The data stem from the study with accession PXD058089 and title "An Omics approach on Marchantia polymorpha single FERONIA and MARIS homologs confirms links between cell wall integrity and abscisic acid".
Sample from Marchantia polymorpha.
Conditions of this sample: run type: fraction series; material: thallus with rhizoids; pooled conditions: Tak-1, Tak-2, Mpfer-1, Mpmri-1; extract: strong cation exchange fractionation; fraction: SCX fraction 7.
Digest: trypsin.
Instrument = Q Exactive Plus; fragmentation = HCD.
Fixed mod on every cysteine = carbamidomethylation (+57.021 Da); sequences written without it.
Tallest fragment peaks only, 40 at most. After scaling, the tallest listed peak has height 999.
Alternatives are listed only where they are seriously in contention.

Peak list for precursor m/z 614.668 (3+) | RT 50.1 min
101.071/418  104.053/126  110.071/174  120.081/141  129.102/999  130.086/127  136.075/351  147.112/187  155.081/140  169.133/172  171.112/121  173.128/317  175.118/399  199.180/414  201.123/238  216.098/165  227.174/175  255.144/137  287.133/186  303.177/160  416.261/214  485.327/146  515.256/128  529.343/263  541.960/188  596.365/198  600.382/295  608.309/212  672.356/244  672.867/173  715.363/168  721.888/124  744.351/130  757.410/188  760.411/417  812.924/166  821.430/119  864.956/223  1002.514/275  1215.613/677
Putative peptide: LSQAVKPETQCALIQR (0.99)
PTMs: only the fixed ones; Monoisotopic mass: 1840.9829 Da; Backbone bonds with an ion: 12 of 15; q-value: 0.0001; From protein: Uncharacterized protein (Mp_5g13180, A0AAF6BHV4); Location: 201-216; Observed mass: 1840.982 Da; Order taken from the database: P7-Q10
Marked peaks: y1 +R (175.118), y2 +Q (303.177), y3 +I (416.261), y4 +L (529.343), y5 +A (600.382), y6 +C (760.411), y10 (1215.613), y10^2 (608.309), y11^2 +K (672.356), y12^2 +V (721.888), y13^2 +A (757.410), y14^2 +Q (821.430), y15^2 +S (864.956), b2 +LS (201.123), y14-17^2 (812.924), a2 (173.128), internal AV (171.112), internal LI-28 (199.180), internal SQ (216.098), internal LI (227.174), internal SQA (287.133), immonium Q (101.071)